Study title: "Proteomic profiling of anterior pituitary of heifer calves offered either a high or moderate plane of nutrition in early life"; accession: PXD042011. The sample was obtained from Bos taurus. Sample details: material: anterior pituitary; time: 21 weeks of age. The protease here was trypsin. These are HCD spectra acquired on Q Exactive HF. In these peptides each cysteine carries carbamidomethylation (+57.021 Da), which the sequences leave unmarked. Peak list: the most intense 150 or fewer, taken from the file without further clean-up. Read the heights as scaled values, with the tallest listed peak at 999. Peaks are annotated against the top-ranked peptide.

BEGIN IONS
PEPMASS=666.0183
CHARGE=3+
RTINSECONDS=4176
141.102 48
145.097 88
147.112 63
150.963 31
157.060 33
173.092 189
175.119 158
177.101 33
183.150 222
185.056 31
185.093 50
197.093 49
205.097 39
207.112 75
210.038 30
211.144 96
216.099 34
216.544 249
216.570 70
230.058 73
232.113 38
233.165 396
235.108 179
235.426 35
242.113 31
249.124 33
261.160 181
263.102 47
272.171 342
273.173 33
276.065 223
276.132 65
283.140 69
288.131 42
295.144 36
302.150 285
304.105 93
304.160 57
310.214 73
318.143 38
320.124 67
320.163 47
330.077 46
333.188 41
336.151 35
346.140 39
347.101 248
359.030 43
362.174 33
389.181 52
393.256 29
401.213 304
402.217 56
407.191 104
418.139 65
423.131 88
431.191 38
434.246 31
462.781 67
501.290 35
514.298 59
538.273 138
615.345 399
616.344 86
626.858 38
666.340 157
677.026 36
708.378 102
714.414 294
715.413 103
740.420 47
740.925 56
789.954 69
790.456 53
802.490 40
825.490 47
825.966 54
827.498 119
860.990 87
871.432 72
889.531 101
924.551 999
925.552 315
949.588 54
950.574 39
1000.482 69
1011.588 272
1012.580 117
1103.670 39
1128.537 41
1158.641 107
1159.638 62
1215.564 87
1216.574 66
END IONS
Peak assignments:
175.119: y1+ +R
626.858: y11++
740.420: y13++ +NL
789.954: y14++ +V
860.990: y16++ +AA
276.065: b2+ +CD
347.101: b3+ +A
418.139: b4+ +A
740.925: y13++ iso1
790.456: y14++ iso1
Top candidate: CDAAVNLAGENILNPLRR
Confidence: probable
Molecular formula: C83H142N28O27S
Monoisotopic mass: 1995.0320 Da
Mass error: +0.5 ppm
Matched intensity: 11%
Cleavages seen: 6 of 17
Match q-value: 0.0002
Species: Bos taurus
Order not fixed by the main ion series: C1-D2, N6-L7, A8-R17